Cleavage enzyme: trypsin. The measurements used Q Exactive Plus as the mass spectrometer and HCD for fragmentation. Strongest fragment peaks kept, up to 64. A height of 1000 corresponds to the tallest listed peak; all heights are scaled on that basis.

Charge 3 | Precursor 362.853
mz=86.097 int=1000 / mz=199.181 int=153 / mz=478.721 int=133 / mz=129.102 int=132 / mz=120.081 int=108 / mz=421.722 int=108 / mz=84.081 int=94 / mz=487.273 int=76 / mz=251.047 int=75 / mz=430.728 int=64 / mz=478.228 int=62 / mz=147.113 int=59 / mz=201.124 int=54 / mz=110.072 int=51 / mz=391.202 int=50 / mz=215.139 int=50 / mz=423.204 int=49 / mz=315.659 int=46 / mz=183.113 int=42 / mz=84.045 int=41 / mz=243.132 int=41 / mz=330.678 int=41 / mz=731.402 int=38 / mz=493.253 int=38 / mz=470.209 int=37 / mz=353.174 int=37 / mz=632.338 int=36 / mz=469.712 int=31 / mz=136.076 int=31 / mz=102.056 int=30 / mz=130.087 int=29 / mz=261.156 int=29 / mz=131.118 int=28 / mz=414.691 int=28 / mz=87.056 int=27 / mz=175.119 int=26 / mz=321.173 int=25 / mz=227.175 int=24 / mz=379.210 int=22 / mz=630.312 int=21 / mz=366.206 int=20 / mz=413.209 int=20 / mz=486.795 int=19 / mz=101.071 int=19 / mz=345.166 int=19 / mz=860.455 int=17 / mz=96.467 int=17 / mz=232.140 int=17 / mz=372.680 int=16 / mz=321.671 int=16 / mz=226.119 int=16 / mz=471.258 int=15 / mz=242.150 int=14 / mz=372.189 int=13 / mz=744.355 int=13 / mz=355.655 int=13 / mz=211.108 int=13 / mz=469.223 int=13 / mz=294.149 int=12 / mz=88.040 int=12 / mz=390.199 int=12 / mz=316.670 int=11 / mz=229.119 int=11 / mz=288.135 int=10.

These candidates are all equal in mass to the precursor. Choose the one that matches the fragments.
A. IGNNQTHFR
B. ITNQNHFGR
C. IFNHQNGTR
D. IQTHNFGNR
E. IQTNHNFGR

Answer: E
For the b and y ions, the match counts are 1 for A, 6 for B, 2 for C, 6 for D and 10 for E.

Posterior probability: 99%
Interpreted peaks: 175.12 (y1), 232.14 (y2), 379.21 (y3), 493.25 (y4), 630.31 (y5), 315.66 (y5++), 744.36 (y6), 372.68 (y6++), 423.20 (y7++), 242.15 (b2), 414.69 (y7-NH3++), 478.23 (y8-H2O++), 478.72 (y8-NH3++), 84.05 (imm Q-NH3), 86.10 (imm L/I), 87.06 (imm N), 101.07 (imm Q), 110.07 (imm H), 120.08 (imm F)